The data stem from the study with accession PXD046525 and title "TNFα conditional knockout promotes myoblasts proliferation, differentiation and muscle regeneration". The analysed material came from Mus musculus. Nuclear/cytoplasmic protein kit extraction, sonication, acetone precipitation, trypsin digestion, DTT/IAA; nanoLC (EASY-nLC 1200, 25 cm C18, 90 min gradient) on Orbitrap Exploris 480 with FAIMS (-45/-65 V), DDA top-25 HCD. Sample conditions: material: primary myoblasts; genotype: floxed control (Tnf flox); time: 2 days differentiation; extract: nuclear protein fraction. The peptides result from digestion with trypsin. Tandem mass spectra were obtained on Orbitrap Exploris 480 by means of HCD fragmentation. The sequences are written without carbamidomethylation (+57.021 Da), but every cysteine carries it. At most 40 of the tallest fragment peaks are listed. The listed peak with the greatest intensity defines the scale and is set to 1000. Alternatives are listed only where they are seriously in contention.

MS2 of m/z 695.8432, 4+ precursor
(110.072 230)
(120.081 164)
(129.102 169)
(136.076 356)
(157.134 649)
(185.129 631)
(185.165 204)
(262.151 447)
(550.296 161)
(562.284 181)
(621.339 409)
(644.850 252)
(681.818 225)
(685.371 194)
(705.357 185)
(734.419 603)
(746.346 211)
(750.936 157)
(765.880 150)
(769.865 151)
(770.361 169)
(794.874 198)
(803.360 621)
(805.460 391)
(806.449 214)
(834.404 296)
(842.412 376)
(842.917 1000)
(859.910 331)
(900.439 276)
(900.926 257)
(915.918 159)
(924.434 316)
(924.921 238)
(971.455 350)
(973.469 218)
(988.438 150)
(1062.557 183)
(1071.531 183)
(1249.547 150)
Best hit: VEHIAALAQELNELDYHEAASVN(+0.98)SR
How sure: 0.98
Elemental formula: C119H186N34O43; Mass error: +0.9 ppm; Intensity explained: 60%; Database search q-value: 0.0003; Protein's organism: Mus musculus; Precursor neutral mass: 2779.344 Da
Peak labels:
  110.072 imm H
  136.076 imm Y
  157.134 int. IA-CO
  185.129 int. IA
  262.151 y2
  550.296 b5
  621.339 b6
  681.818 y12++
  705.357 y7
  734.419 b7
  746.346 y13++
  803.360 y14++
  805.460 b8
  834.404 y8
  859.910 y15++
  915.918 y16-NH3++
  924.434 y16++
  971.455 y9
  988.438 y17++
  1062.557 b10
  1249.547 y11